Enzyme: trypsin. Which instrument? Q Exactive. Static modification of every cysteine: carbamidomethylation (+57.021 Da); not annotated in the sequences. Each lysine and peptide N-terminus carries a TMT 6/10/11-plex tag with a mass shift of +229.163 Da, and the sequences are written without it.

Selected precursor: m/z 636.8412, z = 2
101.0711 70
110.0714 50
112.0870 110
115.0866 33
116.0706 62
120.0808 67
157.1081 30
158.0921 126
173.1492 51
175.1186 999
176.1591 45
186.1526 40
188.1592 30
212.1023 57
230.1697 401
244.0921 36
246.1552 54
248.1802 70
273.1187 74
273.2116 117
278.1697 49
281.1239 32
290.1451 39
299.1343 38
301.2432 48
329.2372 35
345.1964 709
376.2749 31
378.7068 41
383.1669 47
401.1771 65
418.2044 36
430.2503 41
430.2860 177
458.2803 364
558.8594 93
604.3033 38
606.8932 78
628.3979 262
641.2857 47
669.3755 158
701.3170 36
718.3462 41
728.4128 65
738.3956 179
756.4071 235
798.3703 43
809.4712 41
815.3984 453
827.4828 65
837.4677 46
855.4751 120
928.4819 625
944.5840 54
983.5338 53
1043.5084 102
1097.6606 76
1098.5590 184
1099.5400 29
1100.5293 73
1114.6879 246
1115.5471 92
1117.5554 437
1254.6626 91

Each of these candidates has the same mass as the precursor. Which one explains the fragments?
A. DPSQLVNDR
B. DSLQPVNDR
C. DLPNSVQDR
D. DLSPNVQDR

Choose C, DLPNSVQDR. Matched ions (b and y): 6 for A, 6 for B, 14 for C and 11 for D.

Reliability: 0.99
Fragment assignments:
Imm-Q	101.0711
Imm-R-NH3	112.0870
y1-H2O	157.1081
y1-NH3	158.0921
y1	175.1186
int PN	212.1023
whole tag	230.1697
int QD	244.0921
y2-NH3	273.1187
int PNS-H2O	281.1239
y2	290.1451
int PNS	299.1343
b1	345.1964
y3-NH3	401.1771
y3	418.2044
a2	430.2860
b2	458.2803
y5	604.3033
int PNSVQD	641.2857
b4	669.3755
y6-NH3	701.3170
y6	718.3462
a5	728.4128
b5-H2O	738.3956
b5	756.4071
y7-NH3	798.3703
y7	815.3984
a6	827.4828
b6-H2O	837.4677
b6	855.4751
y8	928.4819
b7	983.5338
b8	1098.5590